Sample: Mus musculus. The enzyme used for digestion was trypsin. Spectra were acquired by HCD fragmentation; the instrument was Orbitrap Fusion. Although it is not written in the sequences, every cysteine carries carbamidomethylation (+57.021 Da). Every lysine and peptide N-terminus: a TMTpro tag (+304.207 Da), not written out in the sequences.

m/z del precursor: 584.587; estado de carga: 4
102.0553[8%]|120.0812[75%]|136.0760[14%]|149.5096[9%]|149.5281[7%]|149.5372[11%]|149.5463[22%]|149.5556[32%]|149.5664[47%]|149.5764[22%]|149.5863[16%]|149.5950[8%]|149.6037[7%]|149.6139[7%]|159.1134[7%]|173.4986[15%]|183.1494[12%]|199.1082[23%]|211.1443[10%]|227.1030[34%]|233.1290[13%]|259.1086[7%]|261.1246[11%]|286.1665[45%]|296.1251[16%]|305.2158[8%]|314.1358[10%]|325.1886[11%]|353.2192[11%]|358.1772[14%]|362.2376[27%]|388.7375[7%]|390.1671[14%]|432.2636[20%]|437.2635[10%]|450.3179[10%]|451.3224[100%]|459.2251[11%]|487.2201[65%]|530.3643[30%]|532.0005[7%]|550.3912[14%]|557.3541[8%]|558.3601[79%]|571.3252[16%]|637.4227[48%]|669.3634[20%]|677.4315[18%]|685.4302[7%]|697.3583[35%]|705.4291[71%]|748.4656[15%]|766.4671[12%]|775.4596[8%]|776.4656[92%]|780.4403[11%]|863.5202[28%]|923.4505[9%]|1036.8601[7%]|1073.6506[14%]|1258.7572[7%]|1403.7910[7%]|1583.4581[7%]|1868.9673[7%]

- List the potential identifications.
  GPVFAPPYEPLPESVK, 0.99

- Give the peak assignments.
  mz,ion
102.0553,Imm-E
120.0812,Imm-F
136.0760,Imm-Y
183.1494,internal PL-CO
199.1082,internal EP-CO
211.1443,internal PL
227.1030,internal EP
233.1290,internal PY-CO
261.1246,internal PY
296.1251,internal PES-H2O
305.2158,intact tag
314.1358,internal PES
358.1772,internal PPY
362.2376,b1+
390.1671,internal PYE
432.2636,y5++
451.3224,y1+
487.2201,internal PPYE
530.3643,a3+
550.3912,y2+
558.3601,b3+
637.4227,y3+
677.4315,a4+
697.3583,internal PPYEPL
705.4291,b4+
766.4671,y4+
776.4656,b5+
780.4403,y11++
863.5202,y5+
1073.6506,y7+

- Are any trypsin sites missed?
  Missed cleavages: none.

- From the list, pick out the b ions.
  b1, b3, b4 and b5.